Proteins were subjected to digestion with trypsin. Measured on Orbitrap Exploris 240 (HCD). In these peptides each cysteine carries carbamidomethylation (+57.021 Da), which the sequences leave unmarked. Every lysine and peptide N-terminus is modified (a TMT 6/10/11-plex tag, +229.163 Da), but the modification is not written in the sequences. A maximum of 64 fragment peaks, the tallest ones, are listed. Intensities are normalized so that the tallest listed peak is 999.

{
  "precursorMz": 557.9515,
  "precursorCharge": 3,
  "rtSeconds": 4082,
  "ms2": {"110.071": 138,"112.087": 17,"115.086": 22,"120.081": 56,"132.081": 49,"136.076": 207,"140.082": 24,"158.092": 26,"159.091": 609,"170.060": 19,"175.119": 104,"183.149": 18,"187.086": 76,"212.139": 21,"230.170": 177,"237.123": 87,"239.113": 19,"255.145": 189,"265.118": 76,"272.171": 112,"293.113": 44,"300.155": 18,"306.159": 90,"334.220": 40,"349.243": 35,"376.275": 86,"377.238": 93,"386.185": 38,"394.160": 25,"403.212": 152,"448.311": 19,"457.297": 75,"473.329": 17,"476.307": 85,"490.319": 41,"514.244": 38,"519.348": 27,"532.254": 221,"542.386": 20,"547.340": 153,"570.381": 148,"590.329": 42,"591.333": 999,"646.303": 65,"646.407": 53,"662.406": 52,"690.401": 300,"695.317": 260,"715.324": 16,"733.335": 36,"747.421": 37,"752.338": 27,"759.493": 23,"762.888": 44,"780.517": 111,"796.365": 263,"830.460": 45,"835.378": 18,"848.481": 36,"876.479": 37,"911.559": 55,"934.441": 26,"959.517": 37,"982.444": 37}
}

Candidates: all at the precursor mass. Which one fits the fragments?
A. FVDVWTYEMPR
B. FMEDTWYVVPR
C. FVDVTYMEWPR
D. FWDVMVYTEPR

FVDVWTYEMPR, listed as A. Count of matched b and y ions: 12 for A, 4 for B, 7 for C and 3 for D.

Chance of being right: 99%
Fragment annotation: 112.087 immonium R-NH3, 120.081 immonium F, 136.076 immonium Y, 158.092 y1-NH3, 159.091 immonium W, 175.119 y1, 230.170 cleaved tag, 237.123 int TY-CO, 255.145 y2-NH3, 265.118 int TY, 272.171 y2, 293.113 int YE, 349.243 a1, 377.238 b1, 386.185 y3-NH3, 394.160 int TYE, 403.212 y3, 448.311 a2, 476.307 b2, 514.244 y4-H2O, 532.254 y4, 591.333 b3, 662.406 a4, 690.401 b4, 695.317 y5, 796.365 y6, 848.481 a5, 876.479 b5, 959.517 b6-H2O, 982.444 y7